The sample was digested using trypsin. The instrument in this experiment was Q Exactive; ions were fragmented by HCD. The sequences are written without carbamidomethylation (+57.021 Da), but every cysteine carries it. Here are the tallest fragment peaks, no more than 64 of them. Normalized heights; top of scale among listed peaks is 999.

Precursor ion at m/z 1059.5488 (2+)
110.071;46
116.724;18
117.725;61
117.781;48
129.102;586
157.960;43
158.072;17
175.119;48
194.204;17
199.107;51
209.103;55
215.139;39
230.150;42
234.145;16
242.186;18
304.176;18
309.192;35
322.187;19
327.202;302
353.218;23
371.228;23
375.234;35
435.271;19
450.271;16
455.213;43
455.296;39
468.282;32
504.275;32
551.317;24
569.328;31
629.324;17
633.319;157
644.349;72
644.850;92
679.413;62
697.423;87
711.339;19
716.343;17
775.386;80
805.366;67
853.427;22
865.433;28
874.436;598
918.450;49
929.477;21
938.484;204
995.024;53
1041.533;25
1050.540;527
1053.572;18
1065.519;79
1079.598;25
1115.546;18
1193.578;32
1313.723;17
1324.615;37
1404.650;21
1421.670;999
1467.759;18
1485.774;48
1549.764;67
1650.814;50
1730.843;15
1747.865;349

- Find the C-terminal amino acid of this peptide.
  R, that is, arginine.

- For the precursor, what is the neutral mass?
  Computed: 2117.083 Da. Method: (m/z − 1.00728) × 2.

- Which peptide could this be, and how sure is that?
    ELKPTKPMQFLGDEETVR (confident)

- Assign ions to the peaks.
  y1 at 175.12; y3 at 375.23; y4 at 504.28; y5 at 633.32; y7 at 805.37; y8 at 918.45; y9 at 1065.52; y10 at 1193.58; y11 at 1324.62; y12 at 1421.67; y12^2 at 711.34; y13 at 1549.76; y13^2 at 775.39; y14 at 1650.81; y15 at 1747.87; y15^2 at 874.44; y16^2 at 938.48; y17^2 at 995.02; b3 at 371.23; b4 at 468.28; b5 at 569.33; b6 at 697.42; b9 at 1053.57; b11 at 1313.72; b13 at 1485.77; y12-NH3 at 1404.65; y15-NH3 at 1730.84; y15-H2O^2 at 865.43; y16-H2O^2 at 929.48; b3-H2O at 353.22; b4-H2O at 450.27; b5-H2O at 551.32; b6-H2O at 679.41; b13-H2O at 1467.76; a2 at 215.14; parent-H2O^2 at 1050.54; int PT at 199.11; int TK at 230.15; int LK at 242.19; int KPT-H2O at 309.19; int KPT at 327.20; int KPTK at 455.30

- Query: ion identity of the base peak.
  The peak at m/z 1421.670 is assigned to y12, which represents the last 12 residues (PMQFLGDEETVR), charge 1+.

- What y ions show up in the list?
  y1, y3, y4, y5, y7, y8, y9, y10, y11, y12, y13, y14, y15, y16 and y17.